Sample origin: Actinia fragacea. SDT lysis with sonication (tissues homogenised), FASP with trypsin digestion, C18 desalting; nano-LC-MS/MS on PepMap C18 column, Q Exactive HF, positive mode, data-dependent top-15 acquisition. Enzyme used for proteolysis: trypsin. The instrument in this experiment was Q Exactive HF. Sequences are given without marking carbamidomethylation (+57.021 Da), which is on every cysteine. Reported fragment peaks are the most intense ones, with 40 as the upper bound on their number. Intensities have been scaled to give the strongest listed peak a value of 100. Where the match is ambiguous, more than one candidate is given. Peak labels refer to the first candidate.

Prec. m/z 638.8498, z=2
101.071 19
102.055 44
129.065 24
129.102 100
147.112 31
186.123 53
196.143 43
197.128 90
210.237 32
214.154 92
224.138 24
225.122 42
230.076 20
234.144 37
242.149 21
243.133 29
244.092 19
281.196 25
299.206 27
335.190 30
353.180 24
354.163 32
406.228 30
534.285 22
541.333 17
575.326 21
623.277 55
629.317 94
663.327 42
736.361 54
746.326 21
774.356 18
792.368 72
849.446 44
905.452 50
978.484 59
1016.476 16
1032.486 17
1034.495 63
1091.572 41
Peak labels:
129.10,y1-H2O
978.48,y9
623.28,y6
736.36,y7
186.12,b2
849.45,y8
102.06,immonium E
1091.57,y10
147.11,y1
299.21,b3
281.20,b3-H2O
541.33,b5
Top hit: GKLELITGCSAK [firm]
Molecular formula: C54H97N15O18S
Calculated monoisotopic mass: 1275.6857 Da
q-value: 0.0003
Protein match: Tubulin-folding cofactor B-like (LOC116292712, A0A6P8HHQ1)
Protein positions: 38-49
Neutral mass: 1275.685 Da
Stretches of unproven order: G1-K2, T7-A11